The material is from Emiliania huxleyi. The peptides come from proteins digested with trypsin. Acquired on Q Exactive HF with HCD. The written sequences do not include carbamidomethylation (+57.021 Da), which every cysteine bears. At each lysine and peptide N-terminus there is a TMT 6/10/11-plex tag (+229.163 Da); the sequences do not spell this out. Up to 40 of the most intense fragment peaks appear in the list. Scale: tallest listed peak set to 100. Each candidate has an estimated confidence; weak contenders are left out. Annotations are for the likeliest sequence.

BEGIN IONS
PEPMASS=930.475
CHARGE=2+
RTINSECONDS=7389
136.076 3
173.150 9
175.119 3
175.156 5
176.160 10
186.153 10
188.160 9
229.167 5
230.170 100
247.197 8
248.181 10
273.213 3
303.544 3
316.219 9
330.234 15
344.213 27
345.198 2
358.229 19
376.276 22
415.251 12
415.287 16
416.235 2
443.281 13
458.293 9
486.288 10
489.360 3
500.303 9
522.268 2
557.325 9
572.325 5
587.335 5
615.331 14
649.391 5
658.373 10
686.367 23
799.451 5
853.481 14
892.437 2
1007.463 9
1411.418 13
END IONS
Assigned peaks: 376.276: y1+ +K, 489.360: y2+ +L, 649.391: y3+ +C, 853.481: y5+ +GF, 358.229: b1+ +Q, 415.251: b2+ +G, 486.288: b3+ +A, 615.331: b4+ +E, 892.437: b6+ +YN, 1007.463: b7+ +D, 330.234: a1+, 458.293: a3+, 587.335: a4+, 136.076: imm Y, 230.170: whole tag
Candidates:
1) QGAEYNDGFCLK - 99%
Modifications: only the fixed ones
Formula: C76[13C]8H128N18[15N]2O25S
Matched intensity: 52%
Cleavages seen: 9 of 11
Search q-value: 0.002
Precursor neutral mass: 1858.935 Da